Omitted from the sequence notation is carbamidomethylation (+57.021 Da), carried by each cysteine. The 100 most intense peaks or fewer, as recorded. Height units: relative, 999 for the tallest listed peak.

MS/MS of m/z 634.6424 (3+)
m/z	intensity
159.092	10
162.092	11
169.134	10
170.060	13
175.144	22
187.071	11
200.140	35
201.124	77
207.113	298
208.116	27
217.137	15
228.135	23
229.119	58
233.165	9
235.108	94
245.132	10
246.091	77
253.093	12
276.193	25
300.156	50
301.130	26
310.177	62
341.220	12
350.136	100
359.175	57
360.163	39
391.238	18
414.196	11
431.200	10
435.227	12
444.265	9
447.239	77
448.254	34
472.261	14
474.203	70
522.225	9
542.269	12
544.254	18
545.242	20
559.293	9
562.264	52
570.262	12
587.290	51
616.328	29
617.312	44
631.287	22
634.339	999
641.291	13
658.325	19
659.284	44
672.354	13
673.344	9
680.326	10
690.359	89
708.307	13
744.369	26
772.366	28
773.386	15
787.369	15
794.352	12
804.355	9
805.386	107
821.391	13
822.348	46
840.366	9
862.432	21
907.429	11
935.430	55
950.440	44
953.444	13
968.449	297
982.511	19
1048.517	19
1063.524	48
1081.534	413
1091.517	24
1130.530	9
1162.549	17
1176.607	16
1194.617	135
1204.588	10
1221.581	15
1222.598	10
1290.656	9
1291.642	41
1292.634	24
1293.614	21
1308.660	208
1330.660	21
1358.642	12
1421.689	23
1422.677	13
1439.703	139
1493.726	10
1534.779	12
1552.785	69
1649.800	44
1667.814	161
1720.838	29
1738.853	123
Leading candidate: YADLMNILYDKDHYK [very high]
PTMs: none; Molecular formula: C87H128N20O26S; Precursor mass error: +1.3 ppm; Bond coverage: 13 of 14; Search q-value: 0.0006; Protein: GTP-binding protein 4 (Gtpbp4, Q99ME9); Protein positions: 79-93; Organism: Mus musculus; Neutral mass: 1900.905 Da; Specificity: one end was not made by the enzyme; Order not shown by the fragments: Y14-K15
Fragment matches:
y8 1081.534
a2 207.113
y7 968.449
y10 1308.660
y13 1667.814
y11 1439.703
y9 1194.617
y14 1738.853
y6 805.386
b3 350.136
b2 235.108
y5 690.359
int(MN) 246.091
y3 447.239
int(DL-CO) 201.124
int(DLMN) 474.203
y12 1552.785
y2 310.177
int(DL) 229.119
int(LMN) 359.175
y4 562.264
int(ADL) 300.156
y8-H2O 1063.524
y7-H2O 950.440
y13-H2O 1649.800
y10-NH3 1291.642
int(DLM) 360.163
int(NI-CO) 200.140
y14-H2O 1720.838
a2 13C 208.116
int(HY) 301.130
y11-H2O 1421.689
int(NI) 228.135
y4-NH3 545.242
y4-H2O 544.254
y9-H2O 1176.607
y6-H2O 787.369
int(LM-CO) 217.137
int(LMNI) 472.261
b7 821.391
b6 708.307
y5-H2O 672.354
int(NIL) 341.220
int(DH) 253.093
y12-H2O 1534.779
int(AD) 187.071
int(ADLM) 431.200
int(LM) 245.132
y10-H2O 1290.656
b7-NH3 804.355

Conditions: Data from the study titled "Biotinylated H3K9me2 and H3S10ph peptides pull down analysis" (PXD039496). Taxon: Mus musculus. Sample details: strain: EGFP-SSC cell line; material: spermatogonial stem cell lysate; treatment: H3S10ph peptide bait; time: 48 h differentiation co-culture; extract: biotin-streptavidin peptide pull-down, on-bead digest. Proteins were subjected to digestion with trypsin. Instrument for these spectra: Orbitrap Fusion Lumos. These are deconvoluted peaks, so an ion of higher charge, the precursor included, can appear at its 1+ m/z.